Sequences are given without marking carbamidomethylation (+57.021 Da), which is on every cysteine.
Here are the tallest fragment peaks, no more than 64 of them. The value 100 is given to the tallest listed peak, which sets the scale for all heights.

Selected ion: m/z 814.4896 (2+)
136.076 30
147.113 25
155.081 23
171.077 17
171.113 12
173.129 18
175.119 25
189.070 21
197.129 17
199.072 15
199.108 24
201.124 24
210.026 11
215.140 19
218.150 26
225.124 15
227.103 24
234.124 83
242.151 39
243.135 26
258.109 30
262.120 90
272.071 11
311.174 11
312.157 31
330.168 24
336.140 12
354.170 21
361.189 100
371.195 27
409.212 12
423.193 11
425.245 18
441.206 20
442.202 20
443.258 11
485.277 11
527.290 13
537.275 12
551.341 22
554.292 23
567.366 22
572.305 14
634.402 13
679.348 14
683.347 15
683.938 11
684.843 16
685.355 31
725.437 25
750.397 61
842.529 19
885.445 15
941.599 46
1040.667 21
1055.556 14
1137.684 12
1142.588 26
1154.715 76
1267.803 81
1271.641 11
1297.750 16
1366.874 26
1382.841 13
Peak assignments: b3 = 361.189; b2 = 262.120; a2 = 234.124; y12 = 1267.803; y11 = 1154.715; y9 = 941.599; LGA internal = 242.151; y13 = 1366.874; y2 = 218.150; y1 = 147.113; y2-NH3 = 201.124; y10 = 1040.667; y8 = 842.529; b12 = 1297.750; y12 2+ = 634.402; LG internal = 171.113; y11-NH3 = 1137.684; y13 2+ = 683.938
Proposed sequence: NFVINVVNRLGAIAK - confident, 99%
PTMs: none
Elemental formula: C74H126N22O19
Theoretical neutral mass: 1626.9570 Da
Matched intensity: 44%
From protein: Collagen alpha-2(VI) chain (COL6A2, P12110)
Taxon: Homo sapiens
Neutral mass: 1626.965 Da
Residues the ladder does not order: N1-F2, N8-A12

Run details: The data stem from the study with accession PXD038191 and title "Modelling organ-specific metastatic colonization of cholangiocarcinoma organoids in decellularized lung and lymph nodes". Sample species: Homo sapiens. The sample: material: decellularized lung tissue. Protease: trypsin. Acquisition: HCD on Orbitrap Fusion Lumos.